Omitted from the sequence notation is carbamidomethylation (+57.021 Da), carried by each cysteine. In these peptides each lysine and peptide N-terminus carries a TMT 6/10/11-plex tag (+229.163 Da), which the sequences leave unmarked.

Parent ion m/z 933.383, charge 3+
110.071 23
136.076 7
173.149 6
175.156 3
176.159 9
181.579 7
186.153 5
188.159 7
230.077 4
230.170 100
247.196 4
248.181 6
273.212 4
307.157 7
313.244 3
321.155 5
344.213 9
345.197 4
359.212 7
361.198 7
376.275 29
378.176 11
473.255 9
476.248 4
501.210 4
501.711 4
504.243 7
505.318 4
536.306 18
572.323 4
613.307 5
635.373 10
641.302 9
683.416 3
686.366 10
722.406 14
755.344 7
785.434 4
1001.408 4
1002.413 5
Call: NCHNMDNGT[+79.9663]DS[+79.9663]VDNLSVCK
How sure: probable
Mods: phosphorylation on T9 and phosphorylation on S11 | Bonds covered: 9 of 18 | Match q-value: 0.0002 | Protein match: Basal complex protein BCP1 (PF3D7_1436200, Q8ILA2) | Species: Plasmodium falciparum | Measured neutral mass: 2797.127 Da | Residues whose order the peaks leave open: M5-D6, N7-L15
Fragment assignments:
110.071 23 Imm-H
136.076 7 ?
173.149 6 ?
175.156 3 ?
176.159 9 ?
181.579 7 ?
186.153 5 ?
188.159 7 ?
230.077 4 internal DN
230.170 100 cleaved tag
247.196 4 ?
248.181 6 ?
273.212 4 ?
307.157 7 ?
313.244 3 ?
321.155 5 b3++
344.213 9 b1
345.197 4 ?
359.212 7 ?
361.198 7 ?
376.275 29 y1
378.176 11 b4++
473.255 9 ?
476.248 4 a2
501.210 4 b6++
501.711 4 b6++ isotope
504.243 7 b2
505.318 4 ?
536.306 18 y2
572.323 4 ?
613.307 5 a3
635.373 10 y3
641.302 9 b3
683.416 3 ?
686.366 10 ?
722.406 14 y4
755.344 7 b4
785.434 4 ?
1001.408 4 b6
1002.413 5 b6 isotope

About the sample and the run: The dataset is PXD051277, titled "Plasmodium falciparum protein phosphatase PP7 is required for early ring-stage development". Derived from Plasmodium falciparum 3D7. Experimental condition: strain: 3D7 DiCre PP7-HA:loxP; material: schizonts (saponin-lysed parasite pellet); medium: RPMI 1640 with Albumax II in human erythrocytes; extract: SMOAC phosphopeptide enrichment, basic reversed-phase fractionation; tmt channels: vehicle (DMSO) vs rapamycin-induced PP7 disruption, 5 each; fraction: fraction 4. Digestion enzyme: trypsin. Instrument = Orbitrap Eclipse; fragmentation = HCD.